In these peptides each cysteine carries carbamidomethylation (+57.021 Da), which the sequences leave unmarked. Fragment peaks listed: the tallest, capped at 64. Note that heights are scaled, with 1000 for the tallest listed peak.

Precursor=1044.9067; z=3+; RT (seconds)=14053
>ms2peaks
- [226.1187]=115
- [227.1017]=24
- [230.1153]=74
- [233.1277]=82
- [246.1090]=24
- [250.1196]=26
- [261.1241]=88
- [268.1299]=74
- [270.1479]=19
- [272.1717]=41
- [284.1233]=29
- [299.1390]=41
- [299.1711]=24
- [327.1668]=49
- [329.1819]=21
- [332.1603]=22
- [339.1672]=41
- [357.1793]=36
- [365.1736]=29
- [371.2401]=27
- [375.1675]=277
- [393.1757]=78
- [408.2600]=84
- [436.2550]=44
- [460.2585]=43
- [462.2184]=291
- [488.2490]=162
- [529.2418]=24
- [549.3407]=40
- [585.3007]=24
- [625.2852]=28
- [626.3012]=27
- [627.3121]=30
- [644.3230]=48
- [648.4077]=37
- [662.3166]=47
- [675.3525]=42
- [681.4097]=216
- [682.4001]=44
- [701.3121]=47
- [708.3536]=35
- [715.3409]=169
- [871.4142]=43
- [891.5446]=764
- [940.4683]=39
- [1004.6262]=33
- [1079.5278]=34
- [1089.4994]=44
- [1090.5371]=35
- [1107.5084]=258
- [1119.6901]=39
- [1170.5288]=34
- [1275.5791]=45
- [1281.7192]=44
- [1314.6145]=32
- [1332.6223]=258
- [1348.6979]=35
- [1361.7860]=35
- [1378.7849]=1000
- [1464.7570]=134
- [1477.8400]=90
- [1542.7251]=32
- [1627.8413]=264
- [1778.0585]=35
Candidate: TGAYPATGPYGAPAGPLIVPYNLPLPGGVVPR 0.90
Modifications: none | Elemental formula: C148H226N36O39 | Monoisotopic mass: 3131.6808 Da | Error: +5.6 ppm | Bonds covered: 14 of 31 | Organism: Homo sapiens | Order not shown by the fragments: T1-A3, P5-T7, G8-A12, P13-A14, P16-I18, Y21-N22, P24-L25, P26-V29, P31-R32
Labelled peaks: 226.1187 GAP internal, 230.1153 b3, 233.1277 YP-CO internal, 261.1241 YP internal, 272.1717 y2, 327.1668 PATG internal, 332.1603 AYP internal, 371.2401 y3, 375.1675 b4-H2O, 393.1757 b4, 436.2550 PAGPL internal, 488.2490 PYNL internal, 549.3407 PAGPLI internal, 585.3007 PYNLP internal, 662.3166 b7, 681.4097 y7, 701.3121 b8-H2O, 891.5446 y9, 1004.6262 y10, 1089.4994 b12-H2O, 1107.5084 b12, 1275.5791 b14, 1281.7192 y12, 1314.6145 b15-H2O, 1332.6223 b15, 1378.7849 y13, 1477.8400 y14

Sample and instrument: The sample is from Homo sapiens. Experimental condition: material: colon mucosa biopsy; clinical group: rheumatoid arthritis, gastrointestinal healthy; method: label-free LC-MS/MS, Q Exactive Plus, positive DDA. The method of fragmentation was HCD.